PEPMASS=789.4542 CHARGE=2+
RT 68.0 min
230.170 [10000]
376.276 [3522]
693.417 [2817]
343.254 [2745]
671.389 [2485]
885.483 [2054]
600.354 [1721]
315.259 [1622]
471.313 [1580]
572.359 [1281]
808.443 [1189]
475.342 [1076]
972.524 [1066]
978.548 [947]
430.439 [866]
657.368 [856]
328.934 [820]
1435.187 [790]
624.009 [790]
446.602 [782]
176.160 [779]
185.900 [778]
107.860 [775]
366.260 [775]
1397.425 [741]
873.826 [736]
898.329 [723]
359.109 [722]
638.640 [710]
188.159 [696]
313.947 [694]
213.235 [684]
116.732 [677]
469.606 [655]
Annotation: [(230.170, "intact tag"), (376.276, "y1"), (693.417, "y4"), (343.254, "b1"), (671.389, "b4"), (885.483, "b6"), (600.354, "b3"), (315.259, "a1"), (471.313, "b2"), (572.359, "a3"), (808.443, "y5"), (475.342, "y2"), (972.524, "b7"), (978.548, "y7")]
Possible identities:
#1 (+229.16)-LQEAVDSMVK(+229.16)	0.99
Molecular formula: C63[13C]8H122N14[15N]2O21S
Backbone bonds with an ion: 9 of 9
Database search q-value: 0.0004

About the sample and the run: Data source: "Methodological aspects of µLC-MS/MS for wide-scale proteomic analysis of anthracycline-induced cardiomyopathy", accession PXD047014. The sample analysed here came from Oryctolagus cuniculus. Recorded for this sample: strain: New Zealand White; material: left ventricular myocardium; tmt channels: daunorubicin-treated and saline control, 3 animals each. Proteins were digested with trypsin. Peptides were fragmented with HCD and the spectra were recorded on Q Exactive.